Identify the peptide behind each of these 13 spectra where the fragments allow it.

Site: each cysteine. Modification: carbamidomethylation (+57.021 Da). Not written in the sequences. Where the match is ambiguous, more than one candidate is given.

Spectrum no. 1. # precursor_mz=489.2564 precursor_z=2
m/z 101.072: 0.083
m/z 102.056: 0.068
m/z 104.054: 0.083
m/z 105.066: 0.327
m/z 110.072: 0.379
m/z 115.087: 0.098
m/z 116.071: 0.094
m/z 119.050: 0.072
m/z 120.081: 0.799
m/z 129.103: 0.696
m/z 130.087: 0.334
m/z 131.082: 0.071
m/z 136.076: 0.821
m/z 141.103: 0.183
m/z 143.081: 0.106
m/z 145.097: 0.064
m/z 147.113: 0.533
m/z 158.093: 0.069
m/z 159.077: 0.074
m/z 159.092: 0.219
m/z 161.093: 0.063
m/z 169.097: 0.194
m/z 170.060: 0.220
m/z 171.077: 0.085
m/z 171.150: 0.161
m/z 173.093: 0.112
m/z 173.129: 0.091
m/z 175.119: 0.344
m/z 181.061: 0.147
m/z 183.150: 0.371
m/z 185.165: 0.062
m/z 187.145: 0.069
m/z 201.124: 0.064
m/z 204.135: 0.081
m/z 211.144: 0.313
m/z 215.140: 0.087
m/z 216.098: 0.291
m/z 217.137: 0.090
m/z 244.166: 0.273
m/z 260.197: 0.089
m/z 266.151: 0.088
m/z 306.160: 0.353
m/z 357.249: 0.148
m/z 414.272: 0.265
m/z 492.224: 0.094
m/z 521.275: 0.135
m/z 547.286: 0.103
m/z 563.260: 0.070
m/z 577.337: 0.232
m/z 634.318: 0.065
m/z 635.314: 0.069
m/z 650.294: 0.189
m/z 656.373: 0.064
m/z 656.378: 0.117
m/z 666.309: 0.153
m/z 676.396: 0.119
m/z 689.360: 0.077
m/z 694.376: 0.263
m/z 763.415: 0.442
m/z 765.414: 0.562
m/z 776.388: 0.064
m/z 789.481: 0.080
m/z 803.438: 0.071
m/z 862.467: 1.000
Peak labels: no assignments
Candidate: no reliable match
Measured neutral mass: 976.498 Da

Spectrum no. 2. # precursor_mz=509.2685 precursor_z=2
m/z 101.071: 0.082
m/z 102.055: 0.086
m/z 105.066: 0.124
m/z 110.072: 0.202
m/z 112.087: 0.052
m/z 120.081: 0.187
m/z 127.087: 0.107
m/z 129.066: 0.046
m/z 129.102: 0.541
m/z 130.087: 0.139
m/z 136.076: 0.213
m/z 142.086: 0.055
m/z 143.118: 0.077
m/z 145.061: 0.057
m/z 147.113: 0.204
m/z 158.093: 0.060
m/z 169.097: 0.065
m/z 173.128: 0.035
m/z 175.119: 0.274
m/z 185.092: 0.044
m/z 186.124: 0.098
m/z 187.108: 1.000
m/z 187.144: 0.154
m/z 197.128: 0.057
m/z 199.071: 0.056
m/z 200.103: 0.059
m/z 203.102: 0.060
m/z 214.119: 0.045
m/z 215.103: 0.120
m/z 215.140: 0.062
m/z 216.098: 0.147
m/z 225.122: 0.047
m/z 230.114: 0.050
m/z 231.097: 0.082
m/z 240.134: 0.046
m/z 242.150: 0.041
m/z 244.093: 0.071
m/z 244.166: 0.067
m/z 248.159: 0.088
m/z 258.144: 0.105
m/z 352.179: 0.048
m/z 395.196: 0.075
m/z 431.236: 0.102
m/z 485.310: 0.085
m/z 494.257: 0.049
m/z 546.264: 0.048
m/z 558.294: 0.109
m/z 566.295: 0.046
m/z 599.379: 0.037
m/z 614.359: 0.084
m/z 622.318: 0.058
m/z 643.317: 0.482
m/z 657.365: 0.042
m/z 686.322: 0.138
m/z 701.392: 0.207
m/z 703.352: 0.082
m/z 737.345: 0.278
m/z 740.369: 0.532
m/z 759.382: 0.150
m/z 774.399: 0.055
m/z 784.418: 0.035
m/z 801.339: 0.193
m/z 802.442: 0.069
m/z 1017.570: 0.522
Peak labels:
y1 175.119
y7 701.392
y8 802.442
b2 216.098
y1-NH3 158.093
y8-H2O 784.418
b2-NH3 199.071
imm. Q 101.071
imm. R-NH3 112.087
Candidate: SQTPSLASAR [uncertain]
Measured neutral mass: 1016.522 Da

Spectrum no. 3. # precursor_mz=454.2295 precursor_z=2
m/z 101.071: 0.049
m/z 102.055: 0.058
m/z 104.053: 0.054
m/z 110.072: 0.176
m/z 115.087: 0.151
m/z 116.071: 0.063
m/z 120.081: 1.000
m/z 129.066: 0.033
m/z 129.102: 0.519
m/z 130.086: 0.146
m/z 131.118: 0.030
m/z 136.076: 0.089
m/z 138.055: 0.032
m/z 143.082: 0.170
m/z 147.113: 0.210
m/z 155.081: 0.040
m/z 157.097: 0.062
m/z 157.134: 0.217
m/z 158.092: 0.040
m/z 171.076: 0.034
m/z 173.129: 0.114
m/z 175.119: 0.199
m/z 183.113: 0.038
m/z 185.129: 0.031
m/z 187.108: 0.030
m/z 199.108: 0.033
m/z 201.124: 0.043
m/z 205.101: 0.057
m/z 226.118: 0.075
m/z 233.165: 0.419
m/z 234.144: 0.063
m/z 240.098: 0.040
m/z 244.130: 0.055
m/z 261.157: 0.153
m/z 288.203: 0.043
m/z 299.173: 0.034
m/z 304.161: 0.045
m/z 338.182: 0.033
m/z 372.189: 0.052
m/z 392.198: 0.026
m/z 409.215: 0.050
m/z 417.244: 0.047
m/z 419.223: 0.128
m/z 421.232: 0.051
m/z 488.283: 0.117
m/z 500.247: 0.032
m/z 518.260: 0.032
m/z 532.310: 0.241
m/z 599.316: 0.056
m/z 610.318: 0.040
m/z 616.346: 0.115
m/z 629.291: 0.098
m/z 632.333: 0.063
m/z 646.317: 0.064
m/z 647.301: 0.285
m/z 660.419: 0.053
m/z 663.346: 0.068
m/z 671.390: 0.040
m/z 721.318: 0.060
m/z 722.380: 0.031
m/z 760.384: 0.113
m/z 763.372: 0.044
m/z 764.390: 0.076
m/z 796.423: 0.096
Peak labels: no assignments
Candidate: unassigned
Measured neutral mass: 906.444 Da

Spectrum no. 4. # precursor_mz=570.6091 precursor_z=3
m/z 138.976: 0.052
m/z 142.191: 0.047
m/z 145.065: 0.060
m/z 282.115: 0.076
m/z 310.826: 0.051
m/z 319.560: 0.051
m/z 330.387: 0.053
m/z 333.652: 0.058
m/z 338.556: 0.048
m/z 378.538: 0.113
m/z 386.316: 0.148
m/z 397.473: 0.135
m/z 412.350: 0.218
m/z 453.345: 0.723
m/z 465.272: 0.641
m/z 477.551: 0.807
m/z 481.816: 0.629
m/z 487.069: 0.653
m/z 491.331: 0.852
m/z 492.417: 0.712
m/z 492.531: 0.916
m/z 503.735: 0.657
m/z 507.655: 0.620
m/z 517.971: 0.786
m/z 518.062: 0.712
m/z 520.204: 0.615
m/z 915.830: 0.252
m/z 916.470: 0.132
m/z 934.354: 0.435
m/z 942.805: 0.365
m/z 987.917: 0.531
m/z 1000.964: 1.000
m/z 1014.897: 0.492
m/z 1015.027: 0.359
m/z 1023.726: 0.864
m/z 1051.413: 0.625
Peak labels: no assignments
Candidate: unidentified
Measured neutral mass: 1708.805 Da

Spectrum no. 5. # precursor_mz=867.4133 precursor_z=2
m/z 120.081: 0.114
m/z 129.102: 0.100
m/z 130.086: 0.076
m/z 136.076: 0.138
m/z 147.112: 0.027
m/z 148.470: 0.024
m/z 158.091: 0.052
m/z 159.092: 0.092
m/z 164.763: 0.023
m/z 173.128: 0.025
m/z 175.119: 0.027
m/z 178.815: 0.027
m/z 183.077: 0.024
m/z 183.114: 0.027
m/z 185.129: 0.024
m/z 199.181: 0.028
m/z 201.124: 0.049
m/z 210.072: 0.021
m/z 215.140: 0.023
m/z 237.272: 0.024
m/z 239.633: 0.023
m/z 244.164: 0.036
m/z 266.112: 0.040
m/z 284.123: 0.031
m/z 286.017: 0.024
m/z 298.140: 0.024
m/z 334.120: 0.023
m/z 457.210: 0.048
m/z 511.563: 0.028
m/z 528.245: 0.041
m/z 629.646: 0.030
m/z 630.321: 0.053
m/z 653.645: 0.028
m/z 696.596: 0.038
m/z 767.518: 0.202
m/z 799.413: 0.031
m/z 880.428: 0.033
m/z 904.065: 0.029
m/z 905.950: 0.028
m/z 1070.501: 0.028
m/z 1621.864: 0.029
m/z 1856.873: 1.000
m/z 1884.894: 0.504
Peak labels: no assignments
Candidate: not identified
Measured neutral mass: 1732.812 Da

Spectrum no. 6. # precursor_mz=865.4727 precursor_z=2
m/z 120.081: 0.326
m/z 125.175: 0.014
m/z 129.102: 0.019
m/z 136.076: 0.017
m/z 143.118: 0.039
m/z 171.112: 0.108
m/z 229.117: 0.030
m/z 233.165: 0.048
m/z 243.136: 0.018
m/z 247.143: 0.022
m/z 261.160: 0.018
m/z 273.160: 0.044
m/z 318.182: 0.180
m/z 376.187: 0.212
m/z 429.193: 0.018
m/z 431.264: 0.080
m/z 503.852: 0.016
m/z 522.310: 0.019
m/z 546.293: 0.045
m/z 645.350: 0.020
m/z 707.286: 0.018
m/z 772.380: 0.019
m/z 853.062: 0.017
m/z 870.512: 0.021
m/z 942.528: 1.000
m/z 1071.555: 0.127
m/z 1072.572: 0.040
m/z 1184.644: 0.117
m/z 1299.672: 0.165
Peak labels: no assignments
Candidate: unidentified
Measured neutral mass: 1728.931 Da

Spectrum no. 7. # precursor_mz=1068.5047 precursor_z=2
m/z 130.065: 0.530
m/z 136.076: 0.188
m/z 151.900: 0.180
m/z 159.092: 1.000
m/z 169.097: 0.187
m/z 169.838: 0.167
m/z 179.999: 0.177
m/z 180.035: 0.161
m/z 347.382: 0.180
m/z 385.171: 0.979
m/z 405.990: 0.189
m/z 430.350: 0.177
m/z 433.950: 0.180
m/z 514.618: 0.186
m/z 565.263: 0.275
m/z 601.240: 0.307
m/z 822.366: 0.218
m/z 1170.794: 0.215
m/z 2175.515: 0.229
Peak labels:
b4 385.171
b6 601.240
Candidate: DTPAESSGVITEDGGGKVGASTT [uncertain]
Measured neutral mass: 2134.995 Da

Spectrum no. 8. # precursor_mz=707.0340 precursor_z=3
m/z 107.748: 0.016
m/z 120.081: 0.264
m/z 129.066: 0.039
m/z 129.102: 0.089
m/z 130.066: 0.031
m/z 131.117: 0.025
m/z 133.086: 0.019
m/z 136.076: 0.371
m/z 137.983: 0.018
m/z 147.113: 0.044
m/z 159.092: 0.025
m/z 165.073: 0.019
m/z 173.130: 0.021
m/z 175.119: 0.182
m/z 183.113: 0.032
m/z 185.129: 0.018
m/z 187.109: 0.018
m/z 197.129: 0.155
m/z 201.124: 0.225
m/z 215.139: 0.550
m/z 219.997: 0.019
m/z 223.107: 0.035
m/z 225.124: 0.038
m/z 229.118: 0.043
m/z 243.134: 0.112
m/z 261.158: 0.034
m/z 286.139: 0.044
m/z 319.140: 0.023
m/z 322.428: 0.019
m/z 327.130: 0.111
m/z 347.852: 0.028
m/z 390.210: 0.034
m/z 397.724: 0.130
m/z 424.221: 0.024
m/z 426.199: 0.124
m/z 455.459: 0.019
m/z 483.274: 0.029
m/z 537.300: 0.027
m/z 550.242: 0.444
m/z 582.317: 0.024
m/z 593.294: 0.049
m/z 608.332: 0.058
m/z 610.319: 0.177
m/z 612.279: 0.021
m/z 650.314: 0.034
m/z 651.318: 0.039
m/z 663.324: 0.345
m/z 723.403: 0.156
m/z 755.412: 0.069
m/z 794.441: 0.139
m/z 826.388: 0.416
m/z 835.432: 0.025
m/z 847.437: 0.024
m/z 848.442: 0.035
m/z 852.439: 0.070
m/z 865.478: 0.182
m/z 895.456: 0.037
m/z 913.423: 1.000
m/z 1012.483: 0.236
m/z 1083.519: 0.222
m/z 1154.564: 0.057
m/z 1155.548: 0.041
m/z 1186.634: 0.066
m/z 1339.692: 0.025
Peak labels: no assignments
Candidate: unassigned
Measured neutral mass: 2118.080 Da

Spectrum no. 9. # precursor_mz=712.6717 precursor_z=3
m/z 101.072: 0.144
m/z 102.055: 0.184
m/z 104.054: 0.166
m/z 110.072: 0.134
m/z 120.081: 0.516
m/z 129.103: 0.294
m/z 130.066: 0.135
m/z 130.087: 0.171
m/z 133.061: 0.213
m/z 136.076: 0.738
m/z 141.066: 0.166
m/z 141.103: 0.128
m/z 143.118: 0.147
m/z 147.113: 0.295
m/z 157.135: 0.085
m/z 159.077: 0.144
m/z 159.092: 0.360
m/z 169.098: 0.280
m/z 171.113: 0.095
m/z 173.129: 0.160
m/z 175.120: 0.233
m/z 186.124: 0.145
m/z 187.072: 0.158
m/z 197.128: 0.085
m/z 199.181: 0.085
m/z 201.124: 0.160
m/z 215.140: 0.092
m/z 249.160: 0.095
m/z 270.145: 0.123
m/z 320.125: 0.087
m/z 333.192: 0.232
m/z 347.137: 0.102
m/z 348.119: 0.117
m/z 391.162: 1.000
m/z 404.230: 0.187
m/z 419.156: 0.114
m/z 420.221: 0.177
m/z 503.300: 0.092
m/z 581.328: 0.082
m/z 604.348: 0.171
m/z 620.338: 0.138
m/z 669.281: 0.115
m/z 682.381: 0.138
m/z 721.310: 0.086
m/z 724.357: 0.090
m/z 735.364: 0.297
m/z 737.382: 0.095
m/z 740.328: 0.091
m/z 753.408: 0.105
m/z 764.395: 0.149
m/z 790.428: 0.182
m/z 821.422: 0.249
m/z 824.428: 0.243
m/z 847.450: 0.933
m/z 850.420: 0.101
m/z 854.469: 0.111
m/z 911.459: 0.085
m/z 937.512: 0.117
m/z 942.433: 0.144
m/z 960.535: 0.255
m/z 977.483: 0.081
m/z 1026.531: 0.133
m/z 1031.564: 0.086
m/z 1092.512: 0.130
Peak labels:
y1 147.113
y5 724.357
y6 821.422
b9 942.433
y1-H2O 129.103
y1-NH3 130.087
y2-NH3^2 130.066
imm. E 102.055
imm. M 104.054
imm. H 110.072
imm. F 120.081
imm. Y 136.076
imm. W 159.092
Candidate: LHFSDEVGGMELPVYWEK [uncertain]
Measured neutral mass: 2134.993 Da

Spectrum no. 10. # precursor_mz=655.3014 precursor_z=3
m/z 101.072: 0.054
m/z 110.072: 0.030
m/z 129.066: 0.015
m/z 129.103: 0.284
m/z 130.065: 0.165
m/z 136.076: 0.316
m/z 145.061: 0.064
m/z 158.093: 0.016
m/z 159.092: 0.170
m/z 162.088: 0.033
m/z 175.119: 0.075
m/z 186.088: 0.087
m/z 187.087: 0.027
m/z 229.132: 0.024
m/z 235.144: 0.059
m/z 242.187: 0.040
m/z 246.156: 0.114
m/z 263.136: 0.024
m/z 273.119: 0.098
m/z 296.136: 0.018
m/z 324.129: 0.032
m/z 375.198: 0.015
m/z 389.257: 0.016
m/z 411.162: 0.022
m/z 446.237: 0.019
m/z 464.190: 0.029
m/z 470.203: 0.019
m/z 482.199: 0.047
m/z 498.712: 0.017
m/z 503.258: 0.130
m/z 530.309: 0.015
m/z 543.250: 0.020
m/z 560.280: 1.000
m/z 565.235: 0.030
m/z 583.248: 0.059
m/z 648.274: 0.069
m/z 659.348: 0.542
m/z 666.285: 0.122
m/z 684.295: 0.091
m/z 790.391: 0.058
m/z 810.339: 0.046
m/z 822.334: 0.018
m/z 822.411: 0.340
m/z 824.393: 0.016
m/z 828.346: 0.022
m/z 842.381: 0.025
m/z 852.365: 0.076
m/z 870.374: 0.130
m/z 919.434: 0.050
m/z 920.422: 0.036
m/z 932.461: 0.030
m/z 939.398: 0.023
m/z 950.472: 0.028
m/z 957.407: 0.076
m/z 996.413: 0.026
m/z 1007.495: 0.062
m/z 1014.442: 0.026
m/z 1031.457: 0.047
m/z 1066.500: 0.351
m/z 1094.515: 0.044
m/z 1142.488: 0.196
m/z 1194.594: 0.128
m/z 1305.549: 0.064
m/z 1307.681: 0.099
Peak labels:
y1 175.119
y2 246.156
y3 375.198
y4 446.237
y5 503.258
y6 560.280
y7 659.348
y8 822.411
y9 950.472
y10 1007.495
y11 1094.515
b2 186.088
y2-NH3 229.132
y6-NH3 543.250
y9-H2O 932.461
b5-NH3 464.190
b6-NH3 565.235
b7-NH3 666.285
b8-NH3 852.365
b9-NH3 939.398
b9-NH3^2 470.203
b10-NH3 996.413
b10-NH3^2 498.712
a2 158.093
internal GA 129.066
internal SG 145.061
internal SGQ 273.119
internal AHS 296.136
imm. Q 101.072
imm. H 110.072
imm. Y 136.076
imm. W 159.092
Candidate: NAHSATTWSGQYVGGAEAR isolated at M+1 [probable]
Share of listed intensity explained: 61%; Bonds covered: 12 of 18; Measured neutral mass: 1962.882 Da (M+1 peak)

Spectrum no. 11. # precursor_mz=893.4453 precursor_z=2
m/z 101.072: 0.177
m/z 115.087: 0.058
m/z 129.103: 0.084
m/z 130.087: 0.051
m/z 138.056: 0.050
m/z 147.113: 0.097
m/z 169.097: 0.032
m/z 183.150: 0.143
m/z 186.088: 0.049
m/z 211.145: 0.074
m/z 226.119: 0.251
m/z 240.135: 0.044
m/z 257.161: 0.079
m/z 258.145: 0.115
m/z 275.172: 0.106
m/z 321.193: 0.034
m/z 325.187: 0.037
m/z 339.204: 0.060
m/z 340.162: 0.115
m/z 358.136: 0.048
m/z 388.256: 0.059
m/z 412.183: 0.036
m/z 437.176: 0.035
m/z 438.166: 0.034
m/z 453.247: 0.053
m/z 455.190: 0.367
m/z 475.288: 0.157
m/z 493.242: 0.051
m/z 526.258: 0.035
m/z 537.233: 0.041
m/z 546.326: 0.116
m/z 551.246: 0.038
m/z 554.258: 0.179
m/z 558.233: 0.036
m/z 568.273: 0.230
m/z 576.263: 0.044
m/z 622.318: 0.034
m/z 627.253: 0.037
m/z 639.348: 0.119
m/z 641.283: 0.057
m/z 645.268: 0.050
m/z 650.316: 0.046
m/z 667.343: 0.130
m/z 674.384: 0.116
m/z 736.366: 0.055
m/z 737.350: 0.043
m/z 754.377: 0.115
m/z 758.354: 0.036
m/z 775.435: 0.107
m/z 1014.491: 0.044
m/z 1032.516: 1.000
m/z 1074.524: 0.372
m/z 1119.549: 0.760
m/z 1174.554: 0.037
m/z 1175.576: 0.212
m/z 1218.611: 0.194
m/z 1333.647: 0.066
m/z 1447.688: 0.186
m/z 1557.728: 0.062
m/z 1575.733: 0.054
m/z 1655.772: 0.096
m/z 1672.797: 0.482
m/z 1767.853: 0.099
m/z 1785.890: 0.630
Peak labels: no assignments
Candidate: unassigned
Measured neutral mass: 1784.876 Da

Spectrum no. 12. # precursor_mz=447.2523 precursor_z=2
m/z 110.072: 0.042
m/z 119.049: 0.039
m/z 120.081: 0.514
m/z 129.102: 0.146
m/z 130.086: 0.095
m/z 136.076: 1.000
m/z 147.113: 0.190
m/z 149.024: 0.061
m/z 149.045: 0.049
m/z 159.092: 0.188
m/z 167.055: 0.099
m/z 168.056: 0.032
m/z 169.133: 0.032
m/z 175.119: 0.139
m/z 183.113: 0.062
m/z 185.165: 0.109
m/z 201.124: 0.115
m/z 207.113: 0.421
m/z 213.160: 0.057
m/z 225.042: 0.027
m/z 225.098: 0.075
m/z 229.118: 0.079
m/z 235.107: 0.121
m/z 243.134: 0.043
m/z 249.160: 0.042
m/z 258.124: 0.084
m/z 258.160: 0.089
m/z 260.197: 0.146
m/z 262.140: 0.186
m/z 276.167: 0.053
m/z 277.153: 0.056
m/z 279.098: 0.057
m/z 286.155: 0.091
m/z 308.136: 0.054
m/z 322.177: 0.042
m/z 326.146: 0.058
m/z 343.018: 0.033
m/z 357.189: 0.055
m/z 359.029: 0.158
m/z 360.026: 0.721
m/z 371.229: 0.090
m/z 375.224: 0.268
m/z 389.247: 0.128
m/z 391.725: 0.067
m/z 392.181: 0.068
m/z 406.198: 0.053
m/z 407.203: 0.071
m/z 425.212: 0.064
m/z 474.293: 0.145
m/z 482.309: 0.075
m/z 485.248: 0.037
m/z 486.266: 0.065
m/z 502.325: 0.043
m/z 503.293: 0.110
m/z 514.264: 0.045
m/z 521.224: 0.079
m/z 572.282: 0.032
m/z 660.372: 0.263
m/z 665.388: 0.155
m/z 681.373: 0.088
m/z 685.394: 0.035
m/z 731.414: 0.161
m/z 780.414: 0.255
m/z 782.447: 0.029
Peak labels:
y1 147.113
y2 260.197
y4 502.325
y5 665.388
y6 780.414
b2 229.118
b3 392.181
y1-H2O 129.102
y1-NH3 130.086
y3-H2O 371.229
a2 201.124
internal YLE 406.198
internal DYLE 521.224
imm. Y 136.076
Candidate: IDYLELK [probable]
Share of listed intensity explained: 31%; Bonds covered: 5 of 6; Protein: DUF155 domain-containing protein (Tb11.02.1180, Q386E2); Measured neutral mass: 892.490 Da

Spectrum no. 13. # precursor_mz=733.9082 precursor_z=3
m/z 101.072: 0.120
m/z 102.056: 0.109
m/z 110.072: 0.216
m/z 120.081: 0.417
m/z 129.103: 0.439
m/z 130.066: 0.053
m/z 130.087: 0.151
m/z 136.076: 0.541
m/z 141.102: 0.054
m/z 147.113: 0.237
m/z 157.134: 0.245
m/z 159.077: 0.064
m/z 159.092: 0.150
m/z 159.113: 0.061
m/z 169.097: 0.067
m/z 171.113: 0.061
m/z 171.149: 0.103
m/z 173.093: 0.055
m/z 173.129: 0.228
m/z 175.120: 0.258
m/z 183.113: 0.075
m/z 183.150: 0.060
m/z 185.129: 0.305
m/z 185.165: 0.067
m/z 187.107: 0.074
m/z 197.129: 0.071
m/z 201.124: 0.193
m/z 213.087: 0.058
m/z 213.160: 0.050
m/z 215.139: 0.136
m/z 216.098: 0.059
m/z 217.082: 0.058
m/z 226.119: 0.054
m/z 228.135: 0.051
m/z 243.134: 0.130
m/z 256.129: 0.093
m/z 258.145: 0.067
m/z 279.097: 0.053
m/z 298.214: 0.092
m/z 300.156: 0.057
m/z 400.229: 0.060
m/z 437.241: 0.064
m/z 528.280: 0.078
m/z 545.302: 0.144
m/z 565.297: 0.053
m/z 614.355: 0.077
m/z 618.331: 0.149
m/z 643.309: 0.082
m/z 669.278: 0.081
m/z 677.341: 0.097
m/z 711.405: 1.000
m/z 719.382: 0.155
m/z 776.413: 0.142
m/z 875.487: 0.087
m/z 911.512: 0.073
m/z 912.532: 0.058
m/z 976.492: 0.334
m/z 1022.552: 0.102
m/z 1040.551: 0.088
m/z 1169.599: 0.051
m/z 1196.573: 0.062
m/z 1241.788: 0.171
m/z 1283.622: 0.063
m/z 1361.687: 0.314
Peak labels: no assignments
Candidate: no confident match
Measured neutral mass: 2198.703 Da

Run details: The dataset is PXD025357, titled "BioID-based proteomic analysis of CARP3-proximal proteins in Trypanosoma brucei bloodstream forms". The biological material was derived from Trypanosoma brucei. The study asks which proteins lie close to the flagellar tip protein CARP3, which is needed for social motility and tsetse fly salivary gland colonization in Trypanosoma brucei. The sample was digested using trypsin. What were the spectra measured on? Q Exactive. The software merged each recognised isotope cluster into one peak at charge 1.